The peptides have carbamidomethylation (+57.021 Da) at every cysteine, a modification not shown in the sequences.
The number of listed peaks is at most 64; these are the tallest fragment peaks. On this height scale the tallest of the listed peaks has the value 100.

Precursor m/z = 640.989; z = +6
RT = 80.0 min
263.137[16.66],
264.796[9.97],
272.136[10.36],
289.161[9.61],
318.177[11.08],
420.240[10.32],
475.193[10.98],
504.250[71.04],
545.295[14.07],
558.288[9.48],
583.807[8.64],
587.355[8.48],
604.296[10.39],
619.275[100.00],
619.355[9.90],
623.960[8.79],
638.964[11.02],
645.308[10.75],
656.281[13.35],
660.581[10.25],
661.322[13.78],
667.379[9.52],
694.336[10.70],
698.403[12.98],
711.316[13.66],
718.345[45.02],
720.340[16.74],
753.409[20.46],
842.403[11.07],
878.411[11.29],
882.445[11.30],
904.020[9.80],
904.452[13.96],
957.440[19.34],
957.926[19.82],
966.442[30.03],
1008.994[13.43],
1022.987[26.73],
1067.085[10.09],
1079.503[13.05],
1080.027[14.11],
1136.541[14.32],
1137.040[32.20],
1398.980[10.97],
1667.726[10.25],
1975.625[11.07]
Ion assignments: y2-NH3 (272.136), y2 (289.161), b4 (475.193), y4 (504.250), y5 (619.275), b6 (711.316), y6 (718.345), b16-H2O 2+ (878.411), b25 3+ (904.452), b18-H2O 2+ (957.440), b18-NH3 2+ (957.926), b18 2+ (966.442), b19 2+ (1022.987), b21 2+ (1136.541), b21 2+ isotope (1137.040)
Peptide matches: {"(-17.03)-QHPEVHGVAMVHHETTTGLLNPVKDIAEVVDSQNR": 0.90}
Modified residues: cyclisation to pyroglutamate on the N-terminus
Bonds covered: 10 of 34
Protein's organism: Nitrospira moscoviensis
Observed mass: 3839.890 Da

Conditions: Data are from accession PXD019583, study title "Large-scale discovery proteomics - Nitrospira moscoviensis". Sample organism: Nitrospira moscoviensis. Experimental condition: run type: fraction series; strain: M-1; genome: NZ_CP011801.1; material: cells; medium: NOB mineral salts medium with nitrite; setting: membrane bioreactor, steady state; extract: soluble protein fraction, high pH reversed-phase fractionated; fraction: high pH fraction 6. Digestion: trypsin. Mass spectrometer: Q Exactive.